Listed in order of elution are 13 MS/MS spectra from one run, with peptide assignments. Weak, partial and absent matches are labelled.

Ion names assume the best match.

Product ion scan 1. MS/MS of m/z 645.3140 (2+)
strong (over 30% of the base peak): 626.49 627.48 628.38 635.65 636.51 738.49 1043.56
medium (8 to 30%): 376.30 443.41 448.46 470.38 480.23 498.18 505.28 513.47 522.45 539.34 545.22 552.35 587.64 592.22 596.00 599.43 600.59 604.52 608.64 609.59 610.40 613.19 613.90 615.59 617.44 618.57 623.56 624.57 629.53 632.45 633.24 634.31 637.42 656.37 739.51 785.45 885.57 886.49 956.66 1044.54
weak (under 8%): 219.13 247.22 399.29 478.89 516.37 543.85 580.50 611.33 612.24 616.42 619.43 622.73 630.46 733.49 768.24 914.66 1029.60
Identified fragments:
376.30  y4
539.34  y5
610.40  y6
738.49  y8
885.57  y9
443.41  y9++
956.66  y10
478.89  y10++
1043.56  y11
522.45  y11++
596.00  y12++
247.22  b2
552.35  b5
914.66  b9
733.49  b8-H2O
219.13  a2
636.51  p-H2O++
611.33  y6 iso1
739.51  y8 iso1
886.49  y9 iso1
1044.54  y11 iso1
Best candidate: VFSAM(ox)GAAYGTAK
ID confidence: 99%
Other candidates: nothing close

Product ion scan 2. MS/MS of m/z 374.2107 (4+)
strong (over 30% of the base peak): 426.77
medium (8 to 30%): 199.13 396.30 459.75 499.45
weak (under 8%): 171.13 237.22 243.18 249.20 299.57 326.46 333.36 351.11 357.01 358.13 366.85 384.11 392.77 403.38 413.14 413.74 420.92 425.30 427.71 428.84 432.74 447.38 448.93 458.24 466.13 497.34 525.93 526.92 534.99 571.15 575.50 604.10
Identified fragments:
448.93  y7++
499.45  y8++
534.99  y9++
199.13  b2
459.75  y13-H2O+++
171.13  a2
426.77  y12-H2O+++ or b10++
Best candidate: VVAGVATALAH(cam)KYH
ID confidence: 35%
Other candidates: VVAGVATALAHKYH(cam) [30%]; VVAGVATALAHK(cam)YH [5%]
The site of the modification is ambiguous.

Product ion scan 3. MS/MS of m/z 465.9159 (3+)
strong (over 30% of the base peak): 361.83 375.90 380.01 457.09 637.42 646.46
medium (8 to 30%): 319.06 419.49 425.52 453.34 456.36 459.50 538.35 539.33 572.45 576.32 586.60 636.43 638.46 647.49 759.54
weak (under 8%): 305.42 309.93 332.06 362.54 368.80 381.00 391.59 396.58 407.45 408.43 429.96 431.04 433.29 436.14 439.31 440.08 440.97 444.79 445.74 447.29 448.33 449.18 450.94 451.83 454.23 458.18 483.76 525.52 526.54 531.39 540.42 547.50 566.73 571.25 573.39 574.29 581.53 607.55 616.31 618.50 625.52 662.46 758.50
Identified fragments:
531.39  y5
646.46  y6
759.54  y7
538.35  b4
637.42  b5
375.90  b6++
638.46  b5 iso1
647.49  y6 iso1
Best candidate: RFSM(ox)VIDN(deam)GIVK
ID confidence: 80%
Other candidates: nothing close

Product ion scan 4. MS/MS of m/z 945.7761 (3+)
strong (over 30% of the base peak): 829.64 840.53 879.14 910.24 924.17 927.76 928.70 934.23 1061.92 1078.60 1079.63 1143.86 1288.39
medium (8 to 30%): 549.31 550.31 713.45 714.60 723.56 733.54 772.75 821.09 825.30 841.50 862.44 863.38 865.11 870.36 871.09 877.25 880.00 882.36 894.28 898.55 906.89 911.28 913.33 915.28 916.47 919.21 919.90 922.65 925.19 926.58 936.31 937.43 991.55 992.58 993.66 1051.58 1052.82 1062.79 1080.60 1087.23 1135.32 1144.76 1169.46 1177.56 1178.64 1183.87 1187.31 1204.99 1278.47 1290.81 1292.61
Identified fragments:
549.31  y5
733.54  y7
862.44  y8
991.55  y9
1078.60  y10
1177.56  y11
1292.61  y12
1061.92  y19++
1183.87  y21++
713.45  b6
829.64  b14++
879.14  b15++
922.65  b16++
1051.58  b18++
1087.23  b19++
1143.86  b20++
1187.31  b21++
1288.39  b23++
863.38  y8 iso1
1079.63  y10 iso1
Best candidate: SPQRPFPM(ox)IDENNDVSEEALSSDIK via the M+1 peak
ID confidence: 75%
Other candidates: SPQRPFPM(ox)IDENN(deam)DVSEEALSSDIK [10%]; SPQRPFPM(ox)IDEN(deam)NDVSEEALSSDIK [10%]
Deamidation and a 13C precursor both add about 1 Da.

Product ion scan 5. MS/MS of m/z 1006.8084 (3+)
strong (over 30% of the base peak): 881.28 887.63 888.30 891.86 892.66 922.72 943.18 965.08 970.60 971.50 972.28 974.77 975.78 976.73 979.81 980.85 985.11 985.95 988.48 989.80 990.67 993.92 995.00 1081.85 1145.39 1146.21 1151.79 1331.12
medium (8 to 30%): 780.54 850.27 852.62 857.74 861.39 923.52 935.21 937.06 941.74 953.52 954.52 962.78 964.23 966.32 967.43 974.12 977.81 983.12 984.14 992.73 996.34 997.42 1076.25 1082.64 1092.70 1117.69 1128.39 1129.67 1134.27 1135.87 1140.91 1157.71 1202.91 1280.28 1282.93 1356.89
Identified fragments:
1129.67  y11
1356.89  y14
850.27  y17++
943.18  y19++
1081.85  y22++
1145.39  y24++
1331.12  y27++
971.50  b11
1280.28  b27++
Best candidate: VGDSPC(cam)IGAGGYADN(deam)NLGAVSTTGHGESILK
ID confidence: 35%
Other candidates: VGDSPC(cam)IGAGGYADNN(deam)LGAVSTTGHGESILK [35%]
The site of the modification is ambiguous.

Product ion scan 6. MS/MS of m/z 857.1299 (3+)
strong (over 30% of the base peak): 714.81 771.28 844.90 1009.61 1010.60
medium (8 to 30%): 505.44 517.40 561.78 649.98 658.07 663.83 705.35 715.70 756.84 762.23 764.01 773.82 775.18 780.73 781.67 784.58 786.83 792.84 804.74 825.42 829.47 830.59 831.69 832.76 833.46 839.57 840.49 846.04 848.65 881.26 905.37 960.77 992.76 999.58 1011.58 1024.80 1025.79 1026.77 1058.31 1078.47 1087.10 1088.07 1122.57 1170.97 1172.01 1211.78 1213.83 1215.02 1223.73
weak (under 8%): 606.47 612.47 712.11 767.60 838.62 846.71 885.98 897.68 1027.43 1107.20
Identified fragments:
517.40  y4
1009.61  y8
505.44  y8++
1122.57  y9
1223.73  y10
612.47  y10++
960.77  y17++
848.65  b9
771.28  b16-H2O++
714.81  b15-H2O++ or b15-NH3++
1010.60  y8 iso1
Best candidate: LLGIGGHLSPQGTLTLPEEHPC(cam)LK via the M+2 peak
ID confidence: 80%
Other candidates: nothing close

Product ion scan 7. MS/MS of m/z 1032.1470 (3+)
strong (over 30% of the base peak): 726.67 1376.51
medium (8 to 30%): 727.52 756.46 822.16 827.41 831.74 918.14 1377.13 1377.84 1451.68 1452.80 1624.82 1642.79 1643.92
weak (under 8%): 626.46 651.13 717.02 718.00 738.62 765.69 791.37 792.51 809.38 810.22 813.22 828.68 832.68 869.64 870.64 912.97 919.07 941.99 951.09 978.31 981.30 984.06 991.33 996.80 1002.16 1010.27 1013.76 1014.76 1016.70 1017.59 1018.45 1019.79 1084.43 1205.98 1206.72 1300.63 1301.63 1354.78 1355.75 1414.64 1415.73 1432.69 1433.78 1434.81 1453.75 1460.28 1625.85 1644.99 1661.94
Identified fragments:
1452.80  y11
726.67  y11++
831.74  y13++
941.99  y15++
1084.43  y18++
1376.51  y23++
918.14  y23+++
1432.69  b13
717.02  b13++
1642.79  b15
822.16  b15++
870.64  b16++
1414.64  b13-H2O
756.46  b14-H2O++
1624.82  b15-H2O
1451.68  b25-H2O++
1415.73  b13-H2O iso1
1433.78  b13 iso1
1453.75  y11 iso1
1625.85  b15-H2O iso1
1643.92  b15 iso1
Best candidate: ENVPEDSRPSTGYPLPPQIFN(deam)EC(cam)QYR
ID confidence: 45%
Other candidates: ENVPEDSRPSTGYPLPPQ(deam)IFNEC(cam)QYR [15%]; ENVPEDSRPSTGYPLPPQIFNEC(cam)QYR via the M+1 peak [15%]; ENVPEDSRPSTGYPLPPQIFNEC(cam)Q(deam)YR [15%]

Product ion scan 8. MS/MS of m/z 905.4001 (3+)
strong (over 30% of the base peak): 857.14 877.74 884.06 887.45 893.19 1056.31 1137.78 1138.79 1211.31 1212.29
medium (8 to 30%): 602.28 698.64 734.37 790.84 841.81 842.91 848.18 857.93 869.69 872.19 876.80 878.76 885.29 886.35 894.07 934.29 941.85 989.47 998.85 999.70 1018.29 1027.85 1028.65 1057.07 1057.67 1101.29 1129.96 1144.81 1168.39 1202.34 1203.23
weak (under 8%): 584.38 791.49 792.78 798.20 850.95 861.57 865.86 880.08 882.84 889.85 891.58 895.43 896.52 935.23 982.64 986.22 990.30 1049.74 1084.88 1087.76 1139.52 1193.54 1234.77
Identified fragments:
982.64  y8
790.84  y13++
848.18  y14++
876.80  y15++
934.29  y16++
998.85  y17++
1056.31  y18++
1137.78  y19++
1211.31  y20++
602.28  b5
1018.29  b9
865.86  b15++
857.14  y21+++ or b15-H2O++
Best candidate: GSM(ox)FYDEDGDLAHEFYEETIVTK via the M+2 peak
ID confidence: 99%
Other candidates: nothing close

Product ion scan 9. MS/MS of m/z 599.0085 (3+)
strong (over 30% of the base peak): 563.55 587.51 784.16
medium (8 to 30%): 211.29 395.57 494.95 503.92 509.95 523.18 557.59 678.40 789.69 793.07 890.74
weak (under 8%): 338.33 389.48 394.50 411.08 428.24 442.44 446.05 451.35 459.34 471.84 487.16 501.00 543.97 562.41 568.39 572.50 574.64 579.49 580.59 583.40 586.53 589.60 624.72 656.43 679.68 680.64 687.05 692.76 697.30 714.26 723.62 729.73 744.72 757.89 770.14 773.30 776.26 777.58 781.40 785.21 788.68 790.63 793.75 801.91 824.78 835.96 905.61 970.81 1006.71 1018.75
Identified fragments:
338.33  y2
451.35  y3
579.49  y4
789.69  y6
395.57  y6++
890.74  y7
1018.75  y8
509.95  y8++
680.64  y11++
744.72  y13++
793.07  y14++
211.29  b2
678.40  b7
777.58  b8
905.61  b9
1006.71  b10
503.92  b10++
784.16  y14-H2O++
494.95  b10-H2O++
790.63  y6 iso1
Best candidate: PLPGAELVQTPLQLYR
ID confidence: 99%
Other candidates: nothing close

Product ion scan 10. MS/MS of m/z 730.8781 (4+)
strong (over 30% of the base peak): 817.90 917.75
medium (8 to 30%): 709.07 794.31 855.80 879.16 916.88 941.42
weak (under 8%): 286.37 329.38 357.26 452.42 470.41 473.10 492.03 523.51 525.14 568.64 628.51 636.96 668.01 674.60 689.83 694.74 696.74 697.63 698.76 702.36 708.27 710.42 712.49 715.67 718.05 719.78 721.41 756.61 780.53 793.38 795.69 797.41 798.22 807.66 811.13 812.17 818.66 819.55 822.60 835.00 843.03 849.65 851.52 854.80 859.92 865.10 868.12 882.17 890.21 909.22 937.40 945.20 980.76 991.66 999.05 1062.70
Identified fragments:
709.07  y14++
851.52  y16++
909.22  y17++
1062.70  y20++
794.31  y23+++
817.90  y24+++
855.80  y25+++
879.16  y26+++
917.75  y27+++
941.42  y28+++
470.41  b5
797.41  b9
702.36  y6-H2O
798.22  b9 iso1
Best candidate: VADALANAAGHLDD(cam)LPGALSALSDLHAHK
ID confidence: 30%
Other candidates: VADALANAAGH(cam)LDDLPGALSALSDLHAHK [10%]; VADALANAAGHLD(cam)DLPGALSALSDLHAHK [10%]; VADALANAAGHLDDLPGALSALSD(cam)LHAHK [5%]
The site of the modification is ambiguous.

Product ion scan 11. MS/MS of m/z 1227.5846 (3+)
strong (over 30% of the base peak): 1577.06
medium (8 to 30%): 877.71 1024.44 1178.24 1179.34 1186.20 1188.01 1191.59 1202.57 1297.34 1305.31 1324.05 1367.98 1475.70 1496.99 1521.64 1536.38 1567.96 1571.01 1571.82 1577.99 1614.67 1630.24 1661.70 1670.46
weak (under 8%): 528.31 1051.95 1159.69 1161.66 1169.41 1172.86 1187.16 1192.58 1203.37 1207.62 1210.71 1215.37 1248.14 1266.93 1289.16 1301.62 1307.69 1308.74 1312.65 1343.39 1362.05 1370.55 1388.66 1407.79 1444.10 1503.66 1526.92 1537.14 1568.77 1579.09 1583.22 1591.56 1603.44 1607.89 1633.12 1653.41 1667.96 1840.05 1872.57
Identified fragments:
877.71  y8
1024.44  y9
1266.93  y11
1324.05  y12
1159.69  y20++
1297.34  y22++
1577.06  y27++
528.31  b5
1840.05  b16
1670.46  b29++
1567.96  y27-H2O++
1661.70  b29-H2O++
Best candidate: AEEVVPPAMYQFSQYVC(cam)QQTGLEM(ox)PQLPTPPK via the M+1 peak
ID confidence: 90%
Other candidates: nothing close

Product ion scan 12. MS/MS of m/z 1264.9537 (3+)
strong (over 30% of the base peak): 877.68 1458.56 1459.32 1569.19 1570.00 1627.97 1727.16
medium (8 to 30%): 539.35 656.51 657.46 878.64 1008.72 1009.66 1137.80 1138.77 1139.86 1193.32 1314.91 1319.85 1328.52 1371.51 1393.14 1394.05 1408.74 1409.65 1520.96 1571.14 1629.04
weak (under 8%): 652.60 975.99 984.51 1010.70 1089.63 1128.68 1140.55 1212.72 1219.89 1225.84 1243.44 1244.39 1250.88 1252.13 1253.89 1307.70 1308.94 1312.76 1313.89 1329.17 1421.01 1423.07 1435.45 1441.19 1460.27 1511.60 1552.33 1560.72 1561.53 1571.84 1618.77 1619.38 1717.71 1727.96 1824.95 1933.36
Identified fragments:
652.60  y6
877.68  y8
1008.72  y9
1137.80  y10
1250.88  y11
1307.70  y12
1408.74  y13
1225.84  y21++
1371.51  y23++
1569.19  y27++
656.51  b6
984.51  b17++
1128.68  b19++
1193.32  b20++
1328.52  b23++
1393.14  b24++
1458.56  b25++
1627.97  b28++
1727.16  b30++
1319.85  b23-H2O++
539.35  y5 or b5-H2O
1520.96  y26++ or y14-NH3
657.46  b6 iso1
878.64  y8 iso1
1009.66  y9 iso1
1138.77  y10 iso1
Best candidate: KAEEVVPPAMYQFSQYVC(cam)QQ(deam)TGLEMPQLPTPPK
ID confidence: 30%
Other candidates: KAEEVVPPAMYQFSQ(deam)YVC(cam)QQTGLEMPQLPTPPK [25%]; KAEEVVPPAMYQFSQYVC(cam)Q(deam)QTGLEMPQLPTPPK [20%]; KAEEVVPPAMYQ(deam)FSQYVC(cam)QQTGLEMPQLPTPPK [20%]
The site of the modification is ambiguous.

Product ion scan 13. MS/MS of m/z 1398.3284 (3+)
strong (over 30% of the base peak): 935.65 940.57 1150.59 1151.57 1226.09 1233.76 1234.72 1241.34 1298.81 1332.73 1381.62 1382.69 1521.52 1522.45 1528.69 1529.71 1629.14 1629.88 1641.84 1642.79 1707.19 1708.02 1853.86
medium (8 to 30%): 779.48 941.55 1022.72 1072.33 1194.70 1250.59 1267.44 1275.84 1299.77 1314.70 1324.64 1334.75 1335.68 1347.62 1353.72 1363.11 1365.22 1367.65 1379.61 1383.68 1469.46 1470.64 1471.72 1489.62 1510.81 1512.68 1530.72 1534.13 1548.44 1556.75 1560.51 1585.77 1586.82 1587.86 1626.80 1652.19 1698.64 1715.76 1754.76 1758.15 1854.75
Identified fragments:
940.57  y8
1324.64  y12
1381.62  y13
1528.69  y14
1641.84  y15
1250.59  y22++
1365.22  y24++
1521.52  y27++
1585.77  y29++
1629.14  y30++
1707.19  y32++
1853.86  y35++
779.48  b7
935.65  b9
1150.59  b12
1334.75  b14
1332.73  b25++
1626.80  b31++
1510.81  y14-H2O
1512.68  y27-H2O++
941.55  y8 iso1
1151.57  b12 iso1
1335.68  b14 iso1
1382.69  y13 iso1
1529.71  y14 iso1
1642.79  y15 iso1
Best candidate: LQEDPPVGVSGAPSENN(deam)IM(ox)QWNAVIFGPEGTPFEDGTFK via the M+1 peak
ID confidence: 35%
Other candidates: LQEDPPVGVSGAPSEN(deam)NIM(ox)QWNAVIFGPEGTPFEDGTFK via the M+1 peak [25%]; LQEDPPVGVSGAPSENNIM(ox)QWN(deam)AVIFGPEGTPFEDGTFK via the M+1 peak [20%]; LQEDPPVGVSGAPSENNIM(ox)Q(deam)WNAVIFGPEGTPFEDGTFK via the M+1 peak [5%]

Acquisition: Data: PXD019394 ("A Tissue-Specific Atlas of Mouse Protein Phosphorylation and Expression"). Species sampled: Mus musculus. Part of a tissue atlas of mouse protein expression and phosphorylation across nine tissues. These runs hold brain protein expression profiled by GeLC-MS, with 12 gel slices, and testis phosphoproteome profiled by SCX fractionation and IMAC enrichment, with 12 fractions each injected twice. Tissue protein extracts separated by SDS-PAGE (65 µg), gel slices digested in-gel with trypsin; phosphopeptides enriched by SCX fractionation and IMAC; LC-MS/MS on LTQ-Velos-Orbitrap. Conditions of this sample: run type: fraction series; material: brain; extract: whole proteome, in-gel tryptic digest; fraction: 12. Cleaved with trypsin. Fragmentation = CID. Fragment masses are of low resolution, good to about 0.5 m/z.